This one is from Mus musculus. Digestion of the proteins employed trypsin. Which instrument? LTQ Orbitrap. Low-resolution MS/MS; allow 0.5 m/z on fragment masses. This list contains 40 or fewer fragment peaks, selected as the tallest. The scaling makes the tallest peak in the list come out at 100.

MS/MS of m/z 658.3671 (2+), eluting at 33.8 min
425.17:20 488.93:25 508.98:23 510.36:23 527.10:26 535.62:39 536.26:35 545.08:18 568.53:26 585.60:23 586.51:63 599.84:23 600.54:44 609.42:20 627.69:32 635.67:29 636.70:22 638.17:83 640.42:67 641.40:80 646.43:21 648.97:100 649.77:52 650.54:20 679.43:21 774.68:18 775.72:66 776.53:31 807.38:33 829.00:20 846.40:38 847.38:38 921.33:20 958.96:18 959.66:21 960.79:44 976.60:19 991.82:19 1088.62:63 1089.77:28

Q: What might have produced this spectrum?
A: VQELAHELATAK(+6)
How sure: very high

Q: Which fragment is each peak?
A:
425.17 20 none
488.93 25 none
508.98 23 none
510.36 23 none
527.10 26 none
535.62 39 none
536.26 35 none
545.08 18 y_10++
568.53 26 none
585.60 23 none
586.51 63 none
599.84 23 none
600.54 44 none
609.42 20 none
627.69 32 none
635.67 29 none
636.70 22 none
638.17 83 y_6+
640.42 67 none
641.40 80 none
646.43 21 none
648.97 100 precursor-H2O++
649.77 52 none
650.54 20 none
679.43 21 none
774.68 18 none
775.72 66 none
776.53 31 none
807.38 33 b_7+
829.00 20 none
846.40 38 y_8+
847.38 38 none
921.33 20 none
958.96 18 none
959.66 21 y_9+
960.79 44 none
976.60 19 none
991.82 19 none
1088.62 63 y_10+
1089.77 28 y_10+ M+1

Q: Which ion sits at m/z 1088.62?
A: The m/z 1088.62 peak is y_10+, meaning the last 10 residues (ELAHELATAK), charge 1+.

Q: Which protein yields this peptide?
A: Peroxisomal membrane protein PEX14 (Pex14, Q9R0A0), residues 184 to 195.

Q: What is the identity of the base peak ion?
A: Assignment for m/z 648.97: precursor-H2O++, i.e. the whole peptide after loss of water.